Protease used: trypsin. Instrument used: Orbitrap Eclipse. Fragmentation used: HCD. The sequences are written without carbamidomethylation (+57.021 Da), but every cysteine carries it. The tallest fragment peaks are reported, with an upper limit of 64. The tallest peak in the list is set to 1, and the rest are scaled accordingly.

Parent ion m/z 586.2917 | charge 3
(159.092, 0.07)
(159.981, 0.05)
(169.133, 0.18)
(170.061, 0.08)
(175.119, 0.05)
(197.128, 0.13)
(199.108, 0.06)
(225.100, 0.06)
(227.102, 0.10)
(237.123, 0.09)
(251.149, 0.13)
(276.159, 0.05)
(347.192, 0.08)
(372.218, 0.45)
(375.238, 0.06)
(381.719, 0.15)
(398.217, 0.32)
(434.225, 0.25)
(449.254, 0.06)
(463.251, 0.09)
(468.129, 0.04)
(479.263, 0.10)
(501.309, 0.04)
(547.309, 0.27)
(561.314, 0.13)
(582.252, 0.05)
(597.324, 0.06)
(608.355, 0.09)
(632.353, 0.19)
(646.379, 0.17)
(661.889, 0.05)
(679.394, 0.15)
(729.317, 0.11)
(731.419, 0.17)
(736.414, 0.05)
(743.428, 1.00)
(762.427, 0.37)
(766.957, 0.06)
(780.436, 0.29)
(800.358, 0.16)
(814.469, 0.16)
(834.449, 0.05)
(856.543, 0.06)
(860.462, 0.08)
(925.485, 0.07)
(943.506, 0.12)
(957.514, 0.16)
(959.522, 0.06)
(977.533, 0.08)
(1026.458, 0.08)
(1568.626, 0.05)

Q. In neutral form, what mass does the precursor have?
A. That works out to 1755.853 Da: (m/z − 1.00728) × 3.

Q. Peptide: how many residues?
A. Residue count: 15.

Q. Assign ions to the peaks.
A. imm(W) 159.092; y1 175.119; b2 225.100; y3 375.238; y8^2 479.263; y4 561.314; b5 582.252; y5 632.353; b6 729.317; y6 731.419; b7 800.358; y7 860.462; y8 957.514; b9 1026.458

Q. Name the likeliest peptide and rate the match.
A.
#1 SHIEDFAPEVAWVTR [secure]
Another precursor seems to contribute: IHFPLATYAPVISAEK, 3+, precursor 586.32. Ions: b2 251.149; y3 347.192; b3 398.217; y4 434.225; y5 547.309; b5 608.355; y6 646.379; b6 679.394; y7 743.428; b7 780.436; y8 814.469; b8 943.506; y9 977.533